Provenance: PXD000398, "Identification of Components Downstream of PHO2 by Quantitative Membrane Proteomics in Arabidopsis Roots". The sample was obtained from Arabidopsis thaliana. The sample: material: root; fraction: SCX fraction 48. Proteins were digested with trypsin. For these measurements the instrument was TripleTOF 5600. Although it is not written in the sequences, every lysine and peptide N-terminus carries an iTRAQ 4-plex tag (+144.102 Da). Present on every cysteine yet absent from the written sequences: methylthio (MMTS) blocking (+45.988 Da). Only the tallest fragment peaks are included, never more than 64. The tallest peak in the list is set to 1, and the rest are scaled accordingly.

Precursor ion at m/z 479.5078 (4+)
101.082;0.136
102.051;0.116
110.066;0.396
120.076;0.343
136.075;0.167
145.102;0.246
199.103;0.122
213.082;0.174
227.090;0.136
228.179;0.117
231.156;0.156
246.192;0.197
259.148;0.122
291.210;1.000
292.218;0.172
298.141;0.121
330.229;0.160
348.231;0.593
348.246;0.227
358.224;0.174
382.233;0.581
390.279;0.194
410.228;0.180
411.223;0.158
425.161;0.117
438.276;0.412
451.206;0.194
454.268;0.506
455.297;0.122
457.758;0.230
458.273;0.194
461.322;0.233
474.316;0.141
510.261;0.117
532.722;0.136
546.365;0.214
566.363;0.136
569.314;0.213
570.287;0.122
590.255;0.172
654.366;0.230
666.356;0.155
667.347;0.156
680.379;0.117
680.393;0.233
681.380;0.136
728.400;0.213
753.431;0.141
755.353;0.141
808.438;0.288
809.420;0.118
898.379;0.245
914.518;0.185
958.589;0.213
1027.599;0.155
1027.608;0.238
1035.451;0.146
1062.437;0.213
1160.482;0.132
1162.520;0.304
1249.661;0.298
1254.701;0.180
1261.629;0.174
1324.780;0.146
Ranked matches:
1. LAHVDQVINDPDYK (90%)
Theoretical neutral mass: 1914.0091 Da | Precursor mass error: -3.6 ppm | Explained intensity: 20% | Bond coverage: 6 of 13 | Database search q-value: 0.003 | Precursor neutral mass: 1914.002 Da
Peak identities: Imm-Y = 136.075 | y1 = 291.210 | b7^2 = 454.268 | y3 = 569.314 | y4 = 666.356 | b5 = 680.379 | b6 = 808.438 | b10 = 1249.661